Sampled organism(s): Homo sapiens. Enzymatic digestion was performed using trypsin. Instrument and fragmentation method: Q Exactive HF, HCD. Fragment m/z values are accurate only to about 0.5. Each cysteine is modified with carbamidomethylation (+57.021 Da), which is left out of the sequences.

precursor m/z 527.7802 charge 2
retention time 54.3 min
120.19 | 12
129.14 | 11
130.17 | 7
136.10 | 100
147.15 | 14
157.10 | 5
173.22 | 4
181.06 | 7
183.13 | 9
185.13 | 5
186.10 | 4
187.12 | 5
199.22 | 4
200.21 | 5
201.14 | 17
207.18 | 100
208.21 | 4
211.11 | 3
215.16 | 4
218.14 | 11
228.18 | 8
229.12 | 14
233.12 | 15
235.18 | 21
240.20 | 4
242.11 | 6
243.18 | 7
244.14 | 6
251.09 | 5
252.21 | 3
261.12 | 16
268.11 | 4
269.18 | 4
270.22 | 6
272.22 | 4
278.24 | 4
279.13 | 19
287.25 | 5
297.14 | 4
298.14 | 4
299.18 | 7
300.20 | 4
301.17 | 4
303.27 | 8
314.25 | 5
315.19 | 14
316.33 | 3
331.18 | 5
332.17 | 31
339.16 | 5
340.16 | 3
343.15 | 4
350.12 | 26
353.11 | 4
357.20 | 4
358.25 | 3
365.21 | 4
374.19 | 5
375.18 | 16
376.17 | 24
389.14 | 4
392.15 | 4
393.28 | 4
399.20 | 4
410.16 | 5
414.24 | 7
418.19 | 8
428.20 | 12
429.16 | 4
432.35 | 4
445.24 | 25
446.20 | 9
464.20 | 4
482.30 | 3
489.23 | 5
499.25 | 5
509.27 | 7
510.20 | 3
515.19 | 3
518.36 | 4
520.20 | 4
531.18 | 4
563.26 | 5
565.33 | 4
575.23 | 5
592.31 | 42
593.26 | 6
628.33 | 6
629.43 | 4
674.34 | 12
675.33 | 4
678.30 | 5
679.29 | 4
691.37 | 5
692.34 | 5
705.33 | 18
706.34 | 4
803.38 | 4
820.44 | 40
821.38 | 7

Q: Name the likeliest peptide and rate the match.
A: AYDIFLNAK, probability 99%

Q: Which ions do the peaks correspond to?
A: F immonium (120.19) | y(1)-H2O (129.14) | Y immonium (136.10) | y(1) (147.15) | y(2)-NH3 (201.14) | a(2) (207.18) | y(2) (218.14) | b(2) (235.18) | y(3)-NH3 (315.19) | y(3) (332.17) | b(3) (350.12) | y(4)-NH3 (428.20) | y(4)-NH3 M+1 (429.16) | y(4) or b(4)-H2O (445.24) | y(5) (592.31) | y(5) M+1 (593.26) | y(6) or b(6)-H2O (705.33) | y(7)-NH3 (803.38) | y(7) (820.44) | y(7) M+1 (821.38)